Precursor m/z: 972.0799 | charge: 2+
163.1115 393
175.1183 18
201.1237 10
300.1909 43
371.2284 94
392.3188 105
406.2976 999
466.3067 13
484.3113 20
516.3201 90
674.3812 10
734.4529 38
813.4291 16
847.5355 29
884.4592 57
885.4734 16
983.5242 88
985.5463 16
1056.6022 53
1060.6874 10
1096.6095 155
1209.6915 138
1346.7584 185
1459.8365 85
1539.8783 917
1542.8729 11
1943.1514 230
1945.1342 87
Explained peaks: y1 +R (175.1183), y6 (813.4291), y7 +A (884.4592), y8 +V (983.5242), y9 +L (1096.6095), y10 +L (1209.6915), y11 +H (1346.7584), y12 +L (1459.8365), b2 +SL (201.1237), b3 +V (300.1909), b4 +A (371.2284), b5 +I (484.3113), b7 +LH (734.4529), b8 +L (847.5355), precursor (1943.1514)
Match: SLVAILHLLVALSQYFR (99%)
Precursor error: +2.5 ppm | Matched intensity: 31% | Source protein: Alpha-parvin (PARVA, Q9NVD7) | Protein positions: 186-202 | Neutral mass: 1942.145 Da

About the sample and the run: This one is from Homo sapiens. Experimental condition: material: kidney glomeruli (laser-microdissected, FFPE biopsy); clinical group: minimal change disease. Protease used: trypsin. Tandem mass spectra were obtained on Q Exactive.